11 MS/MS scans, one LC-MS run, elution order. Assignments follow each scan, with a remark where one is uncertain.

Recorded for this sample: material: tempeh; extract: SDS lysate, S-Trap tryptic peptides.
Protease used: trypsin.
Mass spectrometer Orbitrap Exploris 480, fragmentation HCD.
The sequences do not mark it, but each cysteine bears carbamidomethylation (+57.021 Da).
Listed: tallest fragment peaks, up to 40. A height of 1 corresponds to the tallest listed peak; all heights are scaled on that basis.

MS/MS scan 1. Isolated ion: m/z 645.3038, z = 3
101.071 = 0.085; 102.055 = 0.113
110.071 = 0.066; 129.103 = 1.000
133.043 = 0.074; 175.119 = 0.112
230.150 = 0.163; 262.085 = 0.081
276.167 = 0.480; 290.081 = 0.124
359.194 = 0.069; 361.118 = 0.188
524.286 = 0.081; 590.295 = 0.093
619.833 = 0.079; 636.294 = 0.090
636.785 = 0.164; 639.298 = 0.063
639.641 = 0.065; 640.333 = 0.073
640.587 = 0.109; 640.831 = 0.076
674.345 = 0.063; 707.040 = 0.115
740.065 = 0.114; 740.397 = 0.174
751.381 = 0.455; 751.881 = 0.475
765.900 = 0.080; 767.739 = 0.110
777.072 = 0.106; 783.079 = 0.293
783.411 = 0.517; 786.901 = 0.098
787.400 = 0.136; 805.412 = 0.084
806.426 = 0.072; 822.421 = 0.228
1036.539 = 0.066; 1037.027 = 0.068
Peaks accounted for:
751.881	y12²⁺ iso1
751.381	y12²⁺
822.421	y14²⁺
361.118	b3
787.400	y13²⁺ iso1
290.081	b2
102.055	imm. E
175.119	y1
786.901	y13²⁺
262.085	a2
133.043	a1
674.345	y10²⁺
639.298	prec-NH3³⁺
Proposed peptides:
1. CEAAPGCGEWKRPMKR at M+1 (90%)
Modifications: only the fixed ones
Theoretical neutral mass: 1931.8917 Da
Cleavages seen: 5 of 15
Residues the ladder does not order: C1-E2, P5-G6, C7-K15

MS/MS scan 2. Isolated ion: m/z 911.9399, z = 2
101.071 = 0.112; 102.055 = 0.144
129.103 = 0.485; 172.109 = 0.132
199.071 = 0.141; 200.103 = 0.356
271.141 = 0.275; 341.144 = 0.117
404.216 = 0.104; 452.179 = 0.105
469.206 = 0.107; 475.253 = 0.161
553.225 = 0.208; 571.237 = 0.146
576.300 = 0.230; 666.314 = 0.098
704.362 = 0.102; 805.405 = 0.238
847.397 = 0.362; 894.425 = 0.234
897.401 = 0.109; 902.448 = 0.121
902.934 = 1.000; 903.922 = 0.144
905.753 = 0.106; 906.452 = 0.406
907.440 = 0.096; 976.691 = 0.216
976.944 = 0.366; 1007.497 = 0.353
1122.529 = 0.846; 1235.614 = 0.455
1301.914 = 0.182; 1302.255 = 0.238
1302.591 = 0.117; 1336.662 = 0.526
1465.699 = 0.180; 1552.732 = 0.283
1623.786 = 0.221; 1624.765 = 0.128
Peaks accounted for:
902.934	prec-H2O²⁺
1122.529	y10
1336.662	y12
129.103	y1-H2O
1235.614	y11
906.452	y8
200.103	b2
1007.497	y9
1552.732	y14
271.141	b3
805.405	y7
576.300	y5
1623.786	y15
1465.699	y13
475.253	y4
571.237	b6-NH3
102.055	imm. E
172.109	a2
341.144	b4-NH3
101.071	a1
469.206	b5-H2O
404.216	y3
704.362	y6
Proposed peptides:
1. QAASETLN[+0.9840]TTTQTAQEK (99%)
Modifications: deamidation on N8
Theoretical neutral mass: 1821.8592 Da
Cleavages seen: 13 of 16
Residues the ladder does not order: Q1-A2, Q15-K17

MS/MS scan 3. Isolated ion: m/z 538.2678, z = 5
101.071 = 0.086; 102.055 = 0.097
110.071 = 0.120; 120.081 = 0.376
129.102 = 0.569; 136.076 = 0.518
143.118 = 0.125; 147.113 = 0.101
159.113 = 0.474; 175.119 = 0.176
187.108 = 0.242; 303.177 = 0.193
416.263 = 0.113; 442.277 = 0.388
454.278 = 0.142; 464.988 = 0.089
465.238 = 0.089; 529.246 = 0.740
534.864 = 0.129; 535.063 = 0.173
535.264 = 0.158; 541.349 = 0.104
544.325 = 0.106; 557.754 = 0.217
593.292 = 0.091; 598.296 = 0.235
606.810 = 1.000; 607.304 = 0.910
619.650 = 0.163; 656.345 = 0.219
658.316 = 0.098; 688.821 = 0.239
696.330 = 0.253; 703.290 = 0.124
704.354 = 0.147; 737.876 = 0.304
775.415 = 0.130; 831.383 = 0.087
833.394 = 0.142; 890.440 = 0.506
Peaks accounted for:
606.810	y10²⁺
129.102	y1-H2O
136.076	imm. Y
120.081	imm. F
737.876	y12²⁺
696.330	b18³⁺
688.821	b12²⁺
598.296	y10-NH3²⁺
656.345	y11²⁺
557.754	b10²⁺
535.063	prec-NH3⁵⁺ iso1
619.650	y16³⁺
535.264	prec-NH3⁵⁺ iso2
454.278	y4
534.864	prec-NH3⁵⁺
703.290	b6
110.071	imm. H
147.113	y1
658.316	b17³⁺
102.055	imm. E
831.383	b7
101.071	imm. Q
Proposed peptides:
1. KDQN[+0.9840]SEKPGEVYVPRDENFGHLK (65%)
2. KDQ[+0.9840]NSEKPGEVYVPRDENFGHLK (20%)
Same sequence; the site is what is uncertain.

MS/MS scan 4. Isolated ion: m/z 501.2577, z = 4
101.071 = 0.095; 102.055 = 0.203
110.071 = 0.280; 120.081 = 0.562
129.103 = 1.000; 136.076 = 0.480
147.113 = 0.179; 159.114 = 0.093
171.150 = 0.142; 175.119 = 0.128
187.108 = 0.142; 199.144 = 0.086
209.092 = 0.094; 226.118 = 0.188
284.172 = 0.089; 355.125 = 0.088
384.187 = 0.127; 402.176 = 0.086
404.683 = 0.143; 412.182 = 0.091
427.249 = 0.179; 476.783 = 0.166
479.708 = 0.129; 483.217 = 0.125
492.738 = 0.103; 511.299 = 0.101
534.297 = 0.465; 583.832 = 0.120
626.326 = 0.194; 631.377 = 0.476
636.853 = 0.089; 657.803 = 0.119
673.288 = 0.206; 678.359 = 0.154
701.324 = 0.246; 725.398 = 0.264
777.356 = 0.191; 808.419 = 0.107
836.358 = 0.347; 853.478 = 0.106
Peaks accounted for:
129.103	y1-H2O
136.076	imm. Y
534.297	y10²⁺
836.358	b7
110.071	imm. H
725.398	y7
673.288	b6
626.326	y6
147.113	y1
427.249	y8²⁺
476.783	y9²⁺
583.832	y11²⁺
511.299	y5
284.172	y2
402.176	b3
Proposed peptides:
1. TYHVGDYVDVKVN[+0.9840]GAVHK (98%)
Modifications: deamidation on N13
Theoretical neutral mass: 2000.9956 Da
Cleavages seen: 11 of 17
Residues the ladder does not order: T1-H3, V4-D6, G14-V16

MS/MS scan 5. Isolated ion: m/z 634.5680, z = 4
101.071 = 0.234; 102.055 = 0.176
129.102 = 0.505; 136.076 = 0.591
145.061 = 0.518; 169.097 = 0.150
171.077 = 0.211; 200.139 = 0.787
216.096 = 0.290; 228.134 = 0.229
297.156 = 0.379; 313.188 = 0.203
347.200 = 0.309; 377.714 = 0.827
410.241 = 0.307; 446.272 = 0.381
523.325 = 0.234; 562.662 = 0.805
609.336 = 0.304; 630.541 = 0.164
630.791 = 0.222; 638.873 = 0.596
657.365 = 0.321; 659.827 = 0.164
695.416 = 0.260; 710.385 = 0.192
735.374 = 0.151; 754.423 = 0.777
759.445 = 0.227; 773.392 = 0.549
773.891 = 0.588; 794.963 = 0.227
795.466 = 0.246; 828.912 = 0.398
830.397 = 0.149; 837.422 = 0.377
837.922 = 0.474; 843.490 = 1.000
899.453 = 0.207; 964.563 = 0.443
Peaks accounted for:
136.076	imm. Y
446.272	y4
347.200	y3
609.336	y5
101.071	imm. Q
710.385	y6
102.055	imm. E
830.397	b7
Proposed peptides:
1. VEKQTDEYGNPVHAASVTYVATR (60%)

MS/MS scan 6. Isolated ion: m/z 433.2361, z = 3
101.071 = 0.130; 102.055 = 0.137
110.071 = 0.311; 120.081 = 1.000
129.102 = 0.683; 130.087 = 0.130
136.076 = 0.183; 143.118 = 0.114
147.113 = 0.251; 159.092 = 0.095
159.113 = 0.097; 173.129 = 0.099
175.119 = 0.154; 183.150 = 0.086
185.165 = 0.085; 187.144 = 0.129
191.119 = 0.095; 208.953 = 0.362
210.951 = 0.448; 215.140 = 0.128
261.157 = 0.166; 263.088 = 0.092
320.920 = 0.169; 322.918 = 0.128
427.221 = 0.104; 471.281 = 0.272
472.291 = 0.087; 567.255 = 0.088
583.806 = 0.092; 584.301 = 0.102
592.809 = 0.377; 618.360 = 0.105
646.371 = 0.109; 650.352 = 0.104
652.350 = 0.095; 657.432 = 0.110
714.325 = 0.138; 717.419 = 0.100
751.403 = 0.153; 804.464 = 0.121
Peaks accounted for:
120.081	imm. F
129.102	y1-H2O
592.809	y10²⁺
110.071	imm. H
147.113	y1
261.157	y2
101.071	imm. Q
130.087	y1-NH3
804.464	y7
618.360	y5
583.806	y10-H2O²⁺
Proposed peptides:
1. IN[+0.9840]QHSVFPLNK (80%)
2. INQ[+0.9840]HSVFPLNK (15%)
Same sequence; the site is what is uncertain.

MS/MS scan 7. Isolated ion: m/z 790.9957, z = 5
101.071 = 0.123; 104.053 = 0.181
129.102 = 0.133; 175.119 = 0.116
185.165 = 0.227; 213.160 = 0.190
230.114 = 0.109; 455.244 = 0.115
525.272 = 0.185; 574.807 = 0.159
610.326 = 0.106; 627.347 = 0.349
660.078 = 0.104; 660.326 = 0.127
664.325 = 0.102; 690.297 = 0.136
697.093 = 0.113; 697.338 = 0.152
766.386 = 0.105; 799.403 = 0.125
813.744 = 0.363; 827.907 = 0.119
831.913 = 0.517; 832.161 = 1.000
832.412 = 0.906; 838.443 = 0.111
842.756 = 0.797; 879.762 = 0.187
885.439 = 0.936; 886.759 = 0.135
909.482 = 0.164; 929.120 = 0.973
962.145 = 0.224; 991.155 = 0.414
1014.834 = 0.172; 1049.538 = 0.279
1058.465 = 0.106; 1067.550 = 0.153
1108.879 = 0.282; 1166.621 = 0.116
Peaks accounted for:
929.120	y26³⁺
885.439	y25³⁺
842.756	y24³⁺
991.155	y28³⁺
813.744	y23³⁺
627.347	b6
1108.879	y33³⁺
1049.538	b12-H2O
185.165	a2
962.145	y27³⁺
213.160	b2
104.053	imm. M
1014.834	y29³⁺
909.482	b10
1067.550	b12
101.071	imm. Q
175.119	y1
1166.621	b13
838.443	b9
230.114	int(QT)
610.326	b6-NH3
766.386	y21³⁺
664.325	y12²⁺
Proposed peptides:
1. VLGQTQPGGAASVMQSAATRN[+0.9840]EQAGLVGHRDVTDVTGDR (25%)
2. VLGQTQPGGAASVMQSAATRNEQAGLVGHRDVTDVTGDR at M+1 (15%)
3. VLGQTQPGGAASVMQ[+0.9840]SAATRNEQAGLVGHRDVTDVTGDR (10%)
4. VLGQTQPGGAASVMQSAATRNEQ[+0.9840]AGLVGHRDVTDVTGDR (10%)

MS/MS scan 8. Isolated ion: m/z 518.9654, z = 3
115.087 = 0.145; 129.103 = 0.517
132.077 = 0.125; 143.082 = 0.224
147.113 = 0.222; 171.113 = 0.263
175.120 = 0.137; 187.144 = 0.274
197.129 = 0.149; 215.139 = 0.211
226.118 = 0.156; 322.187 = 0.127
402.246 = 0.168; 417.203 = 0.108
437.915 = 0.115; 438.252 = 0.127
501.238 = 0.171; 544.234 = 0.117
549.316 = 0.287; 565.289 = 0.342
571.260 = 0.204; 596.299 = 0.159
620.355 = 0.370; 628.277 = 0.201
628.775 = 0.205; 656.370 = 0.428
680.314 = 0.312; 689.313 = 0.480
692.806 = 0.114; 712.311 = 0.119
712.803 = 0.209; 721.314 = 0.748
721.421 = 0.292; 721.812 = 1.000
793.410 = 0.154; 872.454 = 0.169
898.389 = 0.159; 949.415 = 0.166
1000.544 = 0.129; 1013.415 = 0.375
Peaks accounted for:
129.103	y1-H2O
656.370	y12²⁺
143.082	b2
147.113	y1
872.454	y8
596.299	y6
115.087	a2
1000.544	y9
438.252	y12³⁺ iso1
437.915	y12³⁺
Proposed peptides:
1. AAVPTIKYLTGYGAK at M+2 (90%)
Modifications: none
Theoretical neutral mass: 1551.8661 Da
Cleavages seen: 6 of 14
Residues the ladder does not order: P4-I6, Y8-L9, T10-A14

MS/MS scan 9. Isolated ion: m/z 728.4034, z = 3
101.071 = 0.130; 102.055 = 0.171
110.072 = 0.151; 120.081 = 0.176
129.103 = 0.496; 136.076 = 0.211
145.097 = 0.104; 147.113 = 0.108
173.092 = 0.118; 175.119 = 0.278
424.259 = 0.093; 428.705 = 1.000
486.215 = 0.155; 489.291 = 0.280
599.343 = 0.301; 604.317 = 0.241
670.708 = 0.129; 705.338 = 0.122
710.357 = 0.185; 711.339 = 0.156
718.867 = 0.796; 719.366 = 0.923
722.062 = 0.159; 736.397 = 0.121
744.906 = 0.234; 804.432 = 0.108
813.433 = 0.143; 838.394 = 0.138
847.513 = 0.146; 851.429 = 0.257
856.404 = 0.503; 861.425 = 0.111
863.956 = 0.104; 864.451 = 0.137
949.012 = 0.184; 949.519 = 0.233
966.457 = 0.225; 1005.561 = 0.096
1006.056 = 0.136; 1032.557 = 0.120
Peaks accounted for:
129.103	y1-H2O
744.906	y14²⁺
949.519	y18²⁺ iso1
949.012	y18²⁺
120.081	imm. F
102.055	imm. E
722.062	prec-H2O³⁺
110.072	imm. H
847.513	y8
813.433	y15²⁺
864.451	y16²⁺ iso1
1006.056	y19²⁺ iso1
670.708	y19³⁺
736.397	y14-NH3²⁺
173.092	b2
147.113	y1
804.432	y15-H2O²⁺
145.097	a2
863.956	y16²⁺
1005.561	y19²⁺
424.259	y8²⁺
Proposed peptides:
1. ATLGLTHPSNIETPKISFGAK at M+1 (90%)
Modifications: none
Theoretical neutral mass: 2181.1794 Da
Cleavages seen: 7 of 20
Residues the ladder does not order: A1-T2, G4-L5, P8-T13, P14-A20

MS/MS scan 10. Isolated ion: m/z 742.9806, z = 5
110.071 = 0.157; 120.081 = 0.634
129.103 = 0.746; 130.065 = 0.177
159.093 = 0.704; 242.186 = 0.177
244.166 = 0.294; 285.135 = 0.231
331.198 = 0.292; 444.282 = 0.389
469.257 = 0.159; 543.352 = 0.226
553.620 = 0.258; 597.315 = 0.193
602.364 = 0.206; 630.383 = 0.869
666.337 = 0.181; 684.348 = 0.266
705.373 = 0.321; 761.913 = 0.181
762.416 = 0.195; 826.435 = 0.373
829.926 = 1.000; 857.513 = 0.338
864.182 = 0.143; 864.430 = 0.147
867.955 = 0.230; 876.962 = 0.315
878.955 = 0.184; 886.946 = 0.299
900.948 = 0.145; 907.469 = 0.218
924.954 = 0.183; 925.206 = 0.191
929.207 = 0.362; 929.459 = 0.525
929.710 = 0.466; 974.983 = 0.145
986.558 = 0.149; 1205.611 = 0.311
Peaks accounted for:
829.926	y15²⁺
159.093	imm. W
120.081	imm. F
826.435	b15²⁺
705.373	b13²⁺
876.962	b16²⁺
1205.611	y11
886.946	y16²⁺
553.620	y15³⁺
867.955	b16-H2O²⁺
602.364	y6
762.416	b14²⁺ iso1
761.913	b14²⁺
242.186	b2
Proposed peptides:
1. LKPDNRIESEGGLIETWNPNNKPFQCAGVALSR (90%)
Modifications: only the fixed ones
Theoretical neutral mass: 3709.8635 Da
Cleavages seen: 9 of 32
Residues the ladder does not order: L1-K2, P3-L13, P19-K22, P23-A27, G28-R33

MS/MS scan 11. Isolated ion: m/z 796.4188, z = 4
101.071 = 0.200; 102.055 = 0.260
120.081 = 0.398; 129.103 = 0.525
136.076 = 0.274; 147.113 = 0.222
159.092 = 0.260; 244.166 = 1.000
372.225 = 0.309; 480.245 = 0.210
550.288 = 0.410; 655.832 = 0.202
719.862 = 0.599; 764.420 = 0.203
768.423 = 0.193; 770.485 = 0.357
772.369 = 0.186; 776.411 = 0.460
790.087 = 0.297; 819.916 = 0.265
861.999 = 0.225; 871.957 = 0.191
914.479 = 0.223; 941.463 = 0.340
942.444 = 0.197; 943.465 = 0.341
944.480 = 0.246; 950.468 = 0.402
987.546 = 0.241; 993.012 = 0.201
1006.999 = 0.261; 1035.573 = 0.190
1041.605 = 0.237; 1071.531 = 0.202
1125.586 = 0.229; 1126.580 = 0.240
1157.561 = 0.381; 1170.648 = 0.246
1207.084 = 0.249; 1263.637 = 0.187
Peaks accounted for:
244.166	y2
719.862	b12²⁺
129.103	y1-H2O
776.411	b13²⁺
550.288	b9²⁺
950.468	b16²⁺
120.081	imm. F
1157.561	b20²⁺
770.485	y7
941.463	b16-H2O²⁺
819.916	b14²⁺
1006.999	b17²⁺
102.055	imm. E
1207.084	b21²⁺
1170.648	y11
1126.580	y21-NH3²⁺
1041.605	y10
914.479	b7
147.113	y1
480.245	b12³⁺
655.832	b11²⁺
1071.531	b18²⁺
101.071	imm. Q
1263.637	b22²⁺
Proposed peptides:
1. RFRLPEDANPNQISCTLEN[+0.9840]GVLNVTVPK (90%)
Modifications: deamidation on N19
Theoretical neutral mass: 3181.6190 Da
Cleavages seen: 14 of 27
Residues the ladder does not order: R1-D7, A8-N9, P10-N11, C15-T16, N19-G20, N23-V26